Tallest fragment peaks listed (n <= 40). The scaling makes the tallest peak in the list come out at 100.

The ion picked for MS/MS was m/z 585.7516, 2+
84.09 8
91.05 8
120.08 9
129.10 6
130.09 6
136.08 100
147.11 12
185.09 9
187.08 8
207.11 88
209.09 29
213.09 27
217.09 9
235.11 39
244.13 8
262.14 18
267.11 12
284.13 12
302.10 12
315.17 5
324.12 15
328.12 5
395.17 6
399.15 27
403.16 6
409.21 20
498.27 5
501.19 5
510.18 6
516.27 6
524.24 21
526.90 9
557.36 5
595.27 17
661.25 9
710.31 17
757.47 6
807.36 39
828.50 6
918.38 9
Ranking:
1. YAEPDADFDK: confident
Bond coverage: 8 of 9
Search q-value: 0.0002
Precursor neutral mass: 1169.489 Da
Order not shown by the fragments: Y1-A2
Fragment matches:
147.11	y1
262.14	y2
409.21	y3
524.24	y4
595.27	y5
710.31	y6
807.36	y7
235.11	b2
129.10	y1-H2O
130.09	y1-NH3
244.13	y2-H2O
395.17	y7-H2O^2
918.38	y8-H2O
217.09	b2-H2O
207.11	a2
185.09	PD-CO internal
213.09	PD internal
284.13	PDA internal
302.10	DAD internal
399.15	PDAD internal
661.25	PDADFD internal
120.08	immonium F
136.08	immonium Y

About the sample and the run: Proteins were subjected to digestion with trypsin.